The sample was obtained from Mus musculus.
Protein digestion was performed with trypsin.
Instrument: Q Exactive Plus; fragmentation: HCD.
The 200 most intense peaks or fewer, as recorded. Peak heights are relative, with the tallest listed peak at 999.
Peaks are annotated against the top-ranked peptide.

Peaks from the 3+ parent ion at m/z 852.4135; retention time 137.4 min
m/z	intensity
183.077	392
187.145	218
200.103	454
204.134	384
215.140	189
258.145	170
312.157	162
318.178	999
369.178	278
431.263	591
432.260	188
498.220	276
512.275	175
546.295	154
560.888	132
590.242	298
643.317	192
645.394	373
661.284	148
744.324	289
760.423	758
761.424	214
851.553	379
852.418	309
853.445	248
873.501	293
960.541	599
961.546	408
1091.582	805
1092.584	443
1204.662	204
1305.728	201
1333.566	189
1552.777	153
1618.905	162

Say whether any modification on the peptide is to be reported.
Modifications to report: none.

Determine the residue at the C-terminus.
K, lysine.

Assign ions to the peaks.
[(183.077, "b2-17"), (187.145, "int TL-28"), (200.103, "b2"), (204.134, "y2"), (215.140, "int TL"), (318.178, "y3"), (369.178, "int EPAA"), (431.263, "y4"), (498.220, "int PAAEE"), (546.295, "y10^2"), (590.242, "b6"), (645.394, "y6"), (661.284, "int PAAEEY"), (760.423, "y7"), (761.424, "y7 M+1"), (852.418, "parent^3"), (873.501, "y8"), (960.541, "y9"), (961.546, "y9 M+1"), (1091.582, "y10"), (1092.584, "y10 M+1"), (1204.662, "y11"), (1333.566, "b13-18")]

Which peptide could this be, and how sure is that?
AQSSSEPAAEEYTLMSIDTIINGK (secure)

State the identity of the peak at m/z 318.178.
m/z 318.178 represents y3, namely the last 3 residues (NGK), charge 1+.

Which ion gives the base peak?
The peak at m/z 318.178 belongs to y3, i.e. the last 3 residues (NGK), charge 1+.

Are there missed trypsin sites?
No missed sites.